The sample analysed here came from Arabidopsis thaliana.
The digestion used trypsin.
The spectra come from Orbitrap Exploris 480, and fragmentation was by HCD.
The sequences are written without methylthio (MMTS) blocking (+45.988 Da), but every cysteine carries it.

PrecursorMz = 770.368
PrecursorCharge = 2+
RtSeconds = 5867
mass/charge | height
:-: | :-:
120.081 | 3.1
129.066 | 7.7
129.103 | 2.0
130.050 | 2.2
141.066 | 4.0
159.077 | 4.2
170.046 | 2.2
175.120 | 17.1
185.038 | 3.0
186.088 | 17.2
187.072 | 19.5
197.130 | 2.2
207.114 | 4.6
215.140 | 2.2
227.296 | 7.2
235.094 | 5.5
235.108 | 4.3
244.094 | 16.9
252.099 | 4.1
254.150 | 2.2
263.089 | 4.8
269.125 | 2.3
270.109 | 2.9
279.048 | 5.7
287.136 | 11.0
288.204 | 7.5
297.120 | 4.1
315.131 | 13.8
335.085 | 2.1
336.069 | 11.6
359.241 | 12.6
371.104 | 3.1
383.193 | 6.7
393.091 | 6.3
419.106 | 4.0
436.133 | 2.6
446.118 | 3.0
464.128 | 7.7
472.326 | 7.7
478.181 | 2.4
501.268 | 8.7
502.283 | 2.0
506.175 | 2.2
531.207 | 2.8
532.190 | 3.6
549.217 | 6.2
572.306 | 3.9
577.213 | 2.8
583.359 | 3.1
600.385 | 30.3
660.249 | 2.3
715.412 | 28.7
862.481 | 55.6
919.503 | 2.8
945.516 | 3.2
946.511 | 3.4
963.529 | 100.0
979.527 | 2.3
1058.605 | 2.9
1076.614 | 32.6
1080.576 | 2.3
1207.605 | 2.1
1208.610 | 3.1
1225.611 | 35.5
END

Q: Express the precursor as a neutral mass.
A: 1538.721 Da, which is the difference m/z − 1.00728 multiplied by 2.

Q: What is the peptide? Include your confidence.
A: AGGECLTFDQLALR
Probability: 99%

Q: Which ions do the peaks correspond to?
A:
F immonium	120.081
b2	129.066
int. GE-CO	159.077
y1	175.120
b3	186.088
int. GE	187.072
int. LT-H2O	197.130
int. LT	215.140
int. CL-CO	235.094
int. DQ	244.094
int. CL	263.089
int. EC	279.048
a4	287.136
y2	288.204
b4-H2O	297.120
b4	315.131
int. GEC	336.069
y3	359.241
int. GGEC	393.091
a5	436.133
b5-H2O	446.118
b5	464.128
y4	472.326
a6	549.217
b6	577.213
y5-NH3	583.359
y5	600.385
b7-H2O	660.249
y6	715.412
y7	862.481
y8-H2O	945.516
y8-NH3	946.511
y8	963.529
y9-H2O	1058.605
y9	1076.614
y10-H2O	1207.605
y10-H2O isotope	1208.610
y10	1225.611

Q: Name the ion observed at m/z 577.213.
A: Peak m/z 577.213 -> b6: the first 6 residues (AGGECL), charge 1+.